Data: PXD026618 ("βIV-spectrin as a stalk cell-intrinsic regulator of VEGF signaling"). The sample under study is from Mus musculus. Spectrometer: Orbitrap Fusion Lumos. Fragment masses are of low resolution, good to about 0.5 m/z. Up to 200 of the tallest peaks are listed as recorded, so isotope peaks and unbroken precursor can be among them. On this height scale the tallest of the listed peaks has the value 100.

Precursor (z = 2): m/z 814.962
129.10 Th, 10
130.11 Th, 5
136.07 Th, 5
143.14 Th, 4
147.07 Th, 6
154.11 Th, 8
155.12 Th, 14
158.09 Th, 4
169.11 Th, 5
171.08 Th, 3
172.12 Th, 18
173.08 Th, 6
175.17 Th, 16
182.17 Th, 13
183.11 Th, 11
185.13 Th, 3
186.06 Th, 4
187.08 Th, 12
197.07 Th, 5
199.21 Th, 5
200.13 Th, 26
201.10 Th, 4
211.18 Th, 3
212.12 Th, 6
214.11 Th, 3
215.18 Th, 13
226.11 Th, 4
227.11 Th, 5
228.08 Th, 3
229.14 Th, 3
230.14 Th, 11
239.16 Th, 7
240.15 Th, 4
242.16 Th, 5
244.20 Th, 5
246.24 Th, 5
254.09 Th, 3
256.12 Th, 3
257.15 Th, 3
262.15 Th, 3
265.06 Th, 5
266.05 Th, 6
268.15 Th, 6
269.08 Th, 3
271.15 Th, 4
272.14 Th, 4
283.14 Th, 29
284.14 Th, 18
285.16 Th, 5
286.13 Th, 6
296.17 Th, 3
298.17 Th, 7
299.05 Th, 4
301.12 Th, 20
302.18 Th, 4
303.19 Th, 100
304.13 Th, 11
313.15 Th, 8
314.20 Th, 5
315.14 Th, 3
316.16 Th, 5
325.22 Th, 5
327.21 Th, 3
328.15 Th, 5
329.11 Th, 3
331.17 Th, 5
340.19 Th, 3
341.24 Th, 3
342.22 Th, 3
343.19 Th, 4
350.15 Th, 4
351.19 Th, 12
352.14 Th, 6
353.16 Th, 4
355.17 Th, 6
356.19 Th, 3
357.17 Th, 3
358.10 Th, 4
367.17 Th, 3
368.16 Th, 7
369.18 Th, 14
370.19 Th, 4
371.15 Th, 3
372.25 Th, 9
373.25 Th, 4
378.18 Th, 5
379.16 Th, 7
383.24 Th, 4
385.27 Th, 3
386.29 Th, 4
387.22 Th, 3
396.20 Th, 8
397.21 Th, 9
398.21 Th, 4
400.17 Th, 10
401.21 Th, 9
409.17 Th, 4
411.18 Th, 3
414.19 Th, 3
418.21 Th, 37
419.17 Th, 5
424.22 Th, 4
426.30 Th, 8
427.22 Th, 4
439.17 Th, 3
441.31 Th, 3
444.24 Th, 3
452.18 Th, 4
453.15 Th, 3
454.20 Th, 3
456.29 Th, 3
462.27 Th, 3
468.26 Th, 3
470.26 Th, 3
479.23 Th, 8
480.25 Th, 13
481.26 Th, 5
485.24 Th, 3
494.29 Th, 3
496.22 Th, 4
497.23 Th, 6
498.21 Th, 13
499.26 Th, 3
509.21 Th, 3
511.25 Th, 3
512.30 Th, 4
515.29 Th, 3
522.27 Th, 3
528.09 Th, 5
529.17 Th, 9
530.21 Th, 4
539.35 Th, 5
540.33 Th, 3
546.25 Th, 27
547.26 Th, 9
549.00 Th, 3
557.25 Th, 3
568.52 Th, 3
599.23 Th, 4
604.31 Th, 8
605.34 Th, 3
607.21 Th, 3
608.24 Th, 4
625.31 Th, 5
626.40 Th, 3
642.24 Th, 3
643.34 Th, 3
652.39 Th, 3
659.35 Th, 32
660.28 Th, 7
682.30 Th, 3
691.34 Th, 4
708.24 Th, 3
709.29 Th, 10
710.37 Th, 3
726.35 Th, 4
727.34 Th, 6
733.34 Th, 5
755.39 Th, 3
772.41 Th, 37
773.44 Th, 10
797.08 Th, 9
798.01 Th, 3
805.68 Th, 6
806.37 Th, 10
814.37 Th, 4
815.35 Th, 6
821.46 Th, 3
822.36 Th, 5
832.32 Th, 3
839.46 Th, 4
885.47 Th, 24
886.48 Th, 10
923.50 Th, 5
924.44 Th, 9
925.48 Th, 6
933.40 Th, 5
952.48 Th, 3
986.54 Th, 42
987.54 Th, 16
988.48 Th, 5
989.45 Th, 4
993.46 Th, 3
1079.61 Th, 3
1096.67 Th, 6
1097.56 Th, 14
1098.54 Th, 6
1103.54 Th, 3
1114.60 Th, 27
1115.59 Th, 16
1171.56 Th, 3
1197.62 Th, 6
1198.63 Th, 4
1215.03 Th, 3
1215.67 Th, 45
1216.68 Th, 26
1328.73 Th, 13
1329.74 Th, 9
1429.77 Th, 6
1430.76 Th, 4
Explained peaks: -
Ranked matches: no confident match
Precursor neutral mass: 1627.909 Da